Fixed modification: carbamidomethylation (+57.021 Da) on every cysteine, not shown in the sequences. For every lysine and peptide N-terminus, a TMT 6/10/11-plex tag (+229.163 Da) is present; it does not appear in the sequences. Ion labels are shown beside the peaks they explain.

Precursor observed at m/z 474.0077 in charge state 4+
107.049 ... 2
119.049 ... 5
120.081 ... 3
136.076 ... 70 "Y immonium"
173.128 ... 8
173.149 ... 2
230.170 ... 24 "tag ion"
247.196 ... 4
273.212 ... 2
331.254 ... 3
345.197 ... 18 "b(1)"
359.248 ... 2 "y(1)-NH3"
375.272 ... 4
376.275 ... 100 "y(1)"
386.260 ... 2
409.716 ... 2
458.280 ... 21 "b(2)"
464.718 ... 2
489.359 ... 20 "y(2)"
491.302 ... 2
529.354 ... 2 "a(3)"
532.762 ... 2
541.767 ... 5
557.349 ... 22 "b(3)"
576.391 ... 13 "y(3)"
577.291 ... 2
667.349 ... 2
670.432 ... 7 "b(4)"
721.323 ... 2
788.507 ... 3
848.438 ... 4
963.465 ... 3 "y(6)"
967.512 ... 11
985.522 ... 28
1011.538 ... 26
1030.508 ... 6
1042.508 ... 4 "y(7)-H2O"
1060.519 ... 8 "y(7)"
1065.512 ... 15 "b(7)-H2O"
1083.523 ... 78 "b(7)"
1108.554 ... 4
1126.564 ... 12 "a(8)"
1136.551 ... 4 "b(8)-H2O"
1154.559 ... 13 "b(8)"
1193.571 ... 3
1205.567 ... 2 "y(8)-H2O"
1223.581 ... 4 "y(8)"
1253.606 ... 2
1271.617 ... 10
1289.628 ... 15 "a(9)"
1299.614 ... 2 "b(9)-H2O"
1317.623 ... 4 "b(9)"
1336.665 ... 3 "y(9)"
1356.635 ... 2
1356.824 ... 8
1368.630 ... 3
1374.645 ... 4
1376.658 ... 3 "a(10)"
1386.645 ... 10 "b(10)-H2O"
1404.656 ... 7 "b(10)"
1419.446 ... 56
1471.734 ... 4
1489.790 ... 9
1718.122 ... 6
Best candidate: DIVIYPDAYSIK and a calcium ion in place of two protons (+37.947 Da), position not fixed by the fragments
Assignment confidence: very likely
Alternatives: none
Measured neutral mass: 1892.002 Da

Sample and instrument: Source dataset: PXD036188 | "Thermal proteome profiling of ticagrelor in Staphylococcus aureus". The sample analysed here came from Staphylococcus aureus. Cells or lysate treated with ticagrelor doses, heated across a temperature range; soluble protein collected, processed by modified SP3, trypsin-digested, TMT-labelled, analysed by shotgun LC-MS/MS on a Q Exactive Orbitrap. Proteins were cut into peptides with trypsin. The data come from Q Exactive.